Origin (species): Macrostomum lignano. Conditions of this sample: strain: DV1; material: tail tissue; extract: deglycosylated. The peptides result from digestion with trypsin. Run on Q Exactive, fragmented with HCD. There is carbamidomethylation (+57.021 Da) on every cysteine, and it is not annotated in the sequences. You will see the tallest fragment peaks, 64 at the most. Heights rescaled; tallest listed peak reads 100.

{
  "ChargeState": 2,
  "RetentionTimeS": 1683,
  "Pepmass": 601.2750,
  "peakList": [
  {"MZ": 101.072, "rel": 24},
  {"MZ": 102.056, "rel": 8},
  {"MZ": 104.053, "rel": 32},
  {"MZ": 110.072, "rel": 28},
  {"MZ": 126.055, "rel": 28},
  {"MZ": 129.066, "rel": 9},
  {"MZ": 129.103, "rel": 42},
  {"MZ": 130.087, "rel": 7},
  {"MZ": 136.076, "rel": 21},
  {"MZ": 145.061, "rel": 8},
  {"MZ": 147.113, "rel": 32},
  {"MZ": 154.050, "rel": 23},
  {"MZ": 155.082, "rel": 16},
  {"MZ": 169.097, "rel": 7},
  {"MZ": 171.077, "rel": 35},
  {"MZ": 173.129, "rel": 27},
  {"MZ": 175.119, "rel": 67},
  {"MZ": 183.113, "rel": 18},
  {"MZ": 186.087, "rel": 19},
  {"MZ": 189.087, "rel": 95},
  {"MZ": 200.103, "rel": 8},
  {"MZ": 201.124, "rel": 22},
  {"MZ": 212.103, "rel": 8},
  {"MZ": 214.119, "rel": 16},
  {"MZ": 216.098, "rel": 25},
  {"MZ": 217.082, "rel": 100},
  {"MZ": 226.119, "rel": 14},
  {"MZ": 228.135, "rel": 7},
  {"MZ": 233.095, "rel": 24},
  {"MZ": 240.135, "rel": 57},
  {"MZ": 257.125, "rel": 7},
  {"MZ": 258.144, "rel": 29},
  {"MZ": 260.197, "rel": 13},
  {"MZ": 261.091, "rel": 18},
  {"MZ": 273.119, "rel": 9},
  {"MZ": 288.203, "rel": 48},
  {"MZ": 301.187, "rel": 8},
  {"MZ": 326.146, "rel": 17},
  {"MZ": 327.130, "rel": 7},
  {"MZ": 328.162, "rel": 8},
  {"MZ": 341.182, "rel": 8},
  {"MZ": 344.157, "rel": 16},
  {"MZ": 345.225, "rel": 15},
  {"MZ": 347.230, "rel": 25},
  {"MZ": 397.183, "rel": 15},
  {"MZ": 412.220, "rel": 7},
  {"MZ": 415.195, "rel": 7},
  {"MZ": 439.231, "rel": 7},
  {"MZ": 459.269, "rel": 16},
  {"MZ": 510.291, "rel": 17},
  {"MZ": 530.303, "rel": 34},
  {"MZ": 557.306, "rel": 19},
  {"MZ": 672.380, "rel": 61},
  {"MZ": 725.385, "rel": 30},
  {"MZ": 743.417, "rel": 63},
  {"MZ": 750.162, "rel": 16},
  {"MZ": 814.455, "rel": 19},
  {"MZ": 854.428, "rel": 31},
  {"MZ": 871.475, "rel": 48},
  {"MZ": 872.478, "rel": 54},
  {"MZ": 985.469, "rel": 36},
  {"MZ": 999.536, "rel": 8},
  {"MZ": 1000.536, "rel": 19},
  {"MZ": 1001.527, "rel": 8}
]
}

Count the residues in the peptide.
Peptide length = 10 residues.

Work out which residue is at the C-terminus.
K, that is, lysine.

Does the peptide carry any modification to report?
None to report.

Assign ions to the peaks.
y1 at 147.113, y2 at 260.197, y3 at 347.230, y4 at 510.291, y6 at 725.385, y7 at 854.428, y8 at 985.469, b2 at 217.082, y1-H2O at 129.103, y1-NH3 at 130.087, a2 at 189.087, imm Q at 101.072, imm E at 102.056, imm M at 104.053, imm Y at 136.076

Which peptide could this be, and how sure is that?
SEMESQYSIK (very strong)

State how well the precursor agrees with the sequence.
Calculation gives m/z 601.2739, hence an error of +1.8 ppm.

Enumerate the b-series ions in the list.
b2.

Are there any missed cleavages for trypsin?
Zero.

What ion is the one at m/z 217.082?
Peak at m/z 217.082, assigned b2: the first 2 residues (SE), charge 1+.